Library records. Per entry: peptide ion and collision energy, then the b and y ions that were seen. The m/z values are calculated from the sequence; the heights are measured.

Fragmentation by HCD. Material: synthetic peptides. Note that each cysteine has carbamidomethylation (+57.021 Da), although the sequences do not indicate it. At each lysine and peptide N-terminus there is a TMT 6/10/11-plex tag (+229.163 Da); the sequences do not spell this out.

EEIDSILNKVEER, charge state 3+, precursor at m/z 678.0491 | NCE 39
175.12/0.91 y1
304.16/0.41 y2
359.21/0.35 b1
433.20/0.11 y3
445.27/0.05 y5++
488.26/0.57 b2
502.29/0.06 y6++
532.27/0.12 y4
558.83/0.10 y7++
601.34/0.20 b3
615.37/0.04 y8++
658.89/0.54 y9++
716.37/1.00 b4
750.94/0.19 b9++
772.95/0.09 y11++
800.47/0.07 b10++
803.40/0.70 b5
837.47/0.11 y12++
864.99/0.14 b11++
889.53/0.09 y5
916.48/0.27 b6
929.51/0.22 b12++
1003.57/0.15 y6
1029.57/0.15 b7
1116.66/0.16 y7
1143.61/0.12 b8
1229.74/0.05 y8
1316.77/0.09 y9
1431.80/0.10 y10
1544.88/0.04 y11
1673.93/0.01 y12

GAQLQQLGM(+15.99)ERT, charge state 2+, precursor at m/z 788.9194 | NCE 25
276.17/0.72 y2
287.19/0.26 b1
358.23/0.45 b2
405.21/0.18 y3
486.29/0.63 b3
552.24/0.05 y4
599.37/0.47 b4
609.27/0.30 y5
722.35/0.27 y6
727.43/0.42 b5
729.39/1.00 b11++
850.41/0.17 y7
855.49/0.36 b6
968.57/0.35 b7
978.47/0.13 y8
1025.59/0.10 b8
1091.55/0.11 y9
1219.61/0.07 y10
1290.65/0.06 y11
1301.67/0.08 b10

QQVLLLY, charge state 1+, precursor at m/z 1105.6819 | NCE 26
358.23/0.09 b1
486.29/0.17 b2
585.36/0.40 b3
698.44/0.67 b4
811.52/1.00 b5
924.61/0.94 b6

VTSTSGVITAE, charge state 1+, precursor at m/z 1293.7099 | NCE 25
329.24/0.16 b1
430.29/0.14 b2
433.23/0.02 y4
517.32/0.12 b3
618.37/0.22 b4
705.40/0.24 b5
762.42/0.21 b6
861.49/0.99 b7
864.43/0.01 y9
965.48/0.04 y10
974.57/1.00 b8
1075.62/0.46 b9
1146.66/0.34 b10

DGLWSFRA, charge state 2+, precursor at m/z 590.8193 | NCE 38
246.16/0.10 y2
345.20/0.50 b1
393.22/0.09 y3
402.22/0.30 b2
480.26/0.09 y4
515.30/1.00 b3
546.30/0.30 b7++
666.34/0.16 y5
701.38/0.56 b4
788.41/0.66 b5
836.44/0.91 y7
935.48/0.13 b6

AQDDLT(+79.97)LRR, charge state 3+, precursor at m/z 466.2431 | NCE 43
166.11/0.04 y2++
175.12/1.00 y1
222.66/0.17 y3++
301.21/0.53 b1
331.22/0.03 y2
429.27/0.43 b2
444.30/0.07 y3
544.29/0.67 b3
659.32/0.86 b4
772.40/0.03 b5